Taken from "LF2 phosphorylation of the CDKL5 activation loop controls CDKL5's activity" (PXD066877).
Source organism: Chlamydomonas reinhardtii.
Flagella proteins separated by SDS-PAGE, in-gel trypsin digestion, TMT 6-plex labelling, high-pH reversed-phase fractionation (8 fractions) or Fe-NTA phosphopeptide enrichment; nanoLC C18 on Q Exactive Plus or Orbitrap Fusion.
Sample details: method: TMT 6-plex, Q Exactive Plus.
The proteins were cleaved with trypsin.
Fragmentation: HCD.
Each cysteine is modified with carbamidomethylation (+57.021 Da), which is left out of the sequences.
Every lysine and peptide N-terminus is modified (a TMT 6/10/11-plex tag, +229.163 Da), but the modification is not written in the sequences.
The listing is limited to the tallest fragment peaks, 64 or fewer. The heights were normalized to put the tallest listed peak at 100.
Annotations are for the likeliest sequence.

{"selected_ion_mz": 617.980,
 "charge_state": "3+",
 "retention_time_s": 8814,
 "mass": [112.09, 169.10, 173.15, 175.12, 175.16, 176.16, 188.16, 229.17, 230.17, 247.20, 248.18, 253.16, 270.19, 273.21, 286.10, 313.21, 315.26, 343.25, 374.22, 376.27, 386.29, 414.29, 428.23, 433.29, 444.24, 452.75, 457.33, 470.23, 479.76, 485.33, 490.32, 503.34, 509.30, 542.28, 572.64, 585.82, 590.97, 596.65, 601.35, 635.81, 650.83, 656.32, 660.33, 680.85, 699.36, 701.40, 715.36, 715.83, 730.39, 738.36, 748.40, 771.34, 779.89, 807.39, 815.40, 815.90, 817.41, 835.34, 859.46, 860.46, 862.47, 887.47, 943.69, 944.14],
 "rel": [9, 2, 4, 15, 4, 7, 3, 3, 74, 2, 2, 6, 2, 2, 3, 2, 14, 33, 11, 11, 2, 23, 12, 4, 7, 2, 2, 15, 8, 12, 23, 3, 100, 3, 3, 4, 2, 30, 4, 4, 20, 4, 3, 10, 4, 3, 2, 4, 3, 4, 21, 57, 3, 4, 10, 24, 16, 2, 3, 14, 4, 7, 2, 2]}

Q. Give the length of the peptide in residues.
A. A total of 12 residues.

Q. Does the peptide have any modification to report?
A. Yes, the peptide has oxidation on M1.

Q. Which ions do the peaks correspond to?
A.
376.27 → y_1
433.29 → y_2
490.32 → y_3
748.40 → y_5
452.75 → y_6++
509.30 → y_7++
680.85 → y_10++
738.36 → y_11++
835.34 → b_5
601.35 → y_4-H2O
730.39 → y_5-H2O
887.47 → y_6-NH3
444.24 → y_6-NH3++
428.23 → b_2-CH4SO
542.28 → b_3-CH4SO
656.32 → b_4-CH4SO
771.34 → b_5-CH4SO
596.65 → parent-CH4SO+++
112.09 → imm(R-NH3)
230.17 → tag ion

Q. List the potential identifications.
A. M[Oxidation]DNNDLREEGGK
Probability correct: 0.99

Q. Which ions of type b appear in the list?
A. b5.